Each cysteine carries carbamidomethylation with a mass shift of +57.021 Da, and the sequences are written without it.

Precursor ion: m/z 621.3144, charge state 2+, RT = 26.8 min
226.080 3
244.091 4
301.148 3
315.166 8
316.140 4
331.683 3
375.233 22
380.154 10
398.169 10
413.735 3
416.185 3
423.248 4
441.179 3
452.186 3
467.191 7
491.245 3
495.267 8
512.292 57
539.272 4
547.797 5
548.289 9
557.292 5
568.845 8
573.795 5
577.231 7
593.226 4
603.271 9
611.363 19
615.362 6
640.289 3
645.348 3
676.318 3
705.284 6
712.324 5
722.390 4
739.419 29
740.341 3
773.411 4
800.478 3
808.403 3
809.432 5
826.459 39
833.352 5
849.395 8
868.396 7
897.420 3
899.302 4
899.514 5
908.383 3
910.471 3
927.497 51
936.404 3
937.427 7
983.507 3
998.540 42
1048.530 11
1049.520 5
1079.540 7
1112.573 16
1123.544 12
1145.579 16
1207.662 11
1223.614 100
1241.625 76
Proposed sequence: ENATSQVHSLR (99%)
Modifications: none
Theoretical neutral mass: 1240.6160 Da
Precursor mass error: -1.4 ppm
Cleavages seen: 8 of 10
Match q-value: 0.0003
Protein: Outer membrane receptor proteins, mostly Fe transport (SAMN05444388_101457, A0A1M5GKQ4)
Specificity: one end was not made by the enzyme
Stretches of unproven order: S9-R11
Ion assignments:
| m/z | ion |
|---|---|
| 226.08 | b2-H2O |
| 244.09 | b2 |
| 315.17 | internal SQV |
| 375.23 | y3 |
| 398.17 | b4-H2O |
| 413.74 | y7²⁺ |
| 416.19 | b4 |
| 495.27 | y4-NH3 |
| 512.29 | y4 |
| 547.80 | y10-H2O²⁺ |
| 548.29 | y10-NH3²⁺ |
| 611.36 | y5 |
| 712.32 | b7-H2O |
| 722.39 | y6-NH3 |
| 739.42 | y6 |
| 809.43 | y7-NH3 |
| 826.46 | y7 |
| 849.40 | b8-H2O |
| 910.47 | y8-NH3 |
| 927.50 | y8 |
| 936.40 | b9-H2O |
| 998.54 | y9 |
| 1049.52 | b10-H2O |
| 1112.57 | y10 |
| 1241.63 | p |

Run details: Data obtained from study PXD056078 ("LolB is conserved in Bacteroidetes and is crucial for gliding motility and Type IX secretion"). The sample derives from Flavobacterium johnsoniae. The peptides result from digestion with trypsin. Run on timsTOF Pro.